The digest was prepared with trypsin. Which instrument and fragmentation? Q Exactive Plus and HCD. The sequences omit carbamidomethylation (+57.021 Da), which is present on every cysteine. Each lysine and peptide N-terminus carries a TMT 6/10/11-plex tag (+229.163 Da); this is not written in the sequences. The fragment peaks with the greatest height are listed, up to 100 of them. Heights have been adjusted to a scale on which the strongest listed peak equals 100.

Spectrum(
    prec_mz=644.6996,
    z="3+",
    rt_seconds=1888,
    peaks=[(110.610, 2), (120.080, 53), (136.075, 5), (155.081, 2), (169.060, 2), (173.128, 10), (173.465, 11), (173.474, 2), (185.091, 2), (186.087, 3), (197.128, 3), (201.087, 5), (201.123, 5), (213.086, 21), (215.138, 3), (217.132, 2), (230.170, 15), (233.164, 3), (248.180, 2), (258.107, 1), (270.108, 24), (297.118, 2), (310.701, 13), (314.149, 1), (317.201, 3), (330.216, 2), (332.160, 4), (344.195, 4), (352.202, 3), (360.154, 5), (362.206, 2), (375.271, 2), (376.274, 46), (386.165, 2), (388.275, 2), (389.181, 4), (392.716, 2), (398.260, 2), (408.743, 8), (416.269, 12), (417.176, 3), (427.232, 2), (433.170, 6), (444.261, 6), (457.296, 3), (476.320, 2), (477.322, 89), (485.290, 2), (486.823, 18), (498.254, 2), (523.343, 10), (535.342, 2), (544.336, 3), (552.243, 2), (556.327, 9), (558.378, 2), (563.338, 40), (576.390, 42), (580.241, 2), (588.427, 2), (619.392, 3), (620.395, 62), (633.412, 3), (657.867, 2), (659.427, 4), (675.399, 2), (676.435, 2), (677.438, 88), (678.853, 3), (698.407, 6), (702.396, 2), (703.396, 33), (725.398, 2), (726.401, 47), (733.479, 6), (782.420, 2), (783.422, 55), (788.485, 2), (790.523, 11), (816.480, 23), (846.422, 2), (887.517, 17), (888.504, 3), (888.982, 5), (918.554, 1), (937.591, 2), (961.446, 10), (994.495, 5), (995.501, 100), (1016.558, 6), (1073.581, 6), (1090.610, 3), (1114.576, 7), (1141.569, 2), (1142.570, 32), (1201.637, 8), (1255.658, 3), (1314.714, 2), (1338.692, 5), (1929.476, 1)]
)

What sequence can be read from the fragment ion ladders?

The precursor m/z of 644.6996 at charge 3+ translates to a neutral mass of 1931.077 Da.

y ions, from the C-terminus, starting at water plus a proton (19.018):
y1 376.274: +357.256 = K(+229.16)
y2 477.322: +101.048 = T
y3 576.390: +99.068 = V
y4 677.438: +101.048 = T
y5 790.523: +113.085 = L/I
y6 937.591: +147.068 = F
End of the y ladder to MH+: 994.49 = an open gap

b ions: N-terminus first, starting mass one proton (1.007):
b1 317.201: +316.194 = S with the terminal +229.16
b2 416.269: +99.068 = V
b3 563.338: +147.069 = F
b4 726.401: +163.063 = Y
b5 783.422: +57.021 = G
b7 995.501: +212.079 = tentatively D + P, order unknown
b8 1142.570: +147.069 = F
b9 1255.658: +113.088 = L/I

The steps fix SVFYG{212.079}FLTVTK, where a mass stands for residues that they leave open. Leu and Ile weigh the same, so both are written L.

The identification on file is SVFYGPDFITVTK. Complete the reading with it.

- PD: calculated 212.080, observed 212.079
Peptide mass: 1931.081 Da (calculated).

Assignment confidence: 0.99
Peaks accounted for:
120.080: F immonium
136.075: Y immonium
155.081: int GP
173.128: int TV-CO
185.091: int PD-CO
197.128: int IT-H2O
201.123: int TV
213.086: int PD
215.138: int IT
230.170: tag ion
270.108: int GPD
317.201: b1
330.216: y4-H2O^2
344.195: int FIT-H2O
360.154: int PDF
362.206: int FIT
376.274: y1
388.275: a2
398.260: b2-H2O
416.269: b2
417.176: int GPDF
433.170: int YGPD
477.322: y2
535.342: a3
558.378: y3-H2O
563.338: b3
576.390: y3
659.427: y4-H2O
677.438: y4
698.407: a4
726.401: b4
783.422: b5
790.523: y5
937.591: y6
995.501: b7
1114.576: a8
1142.570: b8
1255.658: b9
1338.692: b10-H2O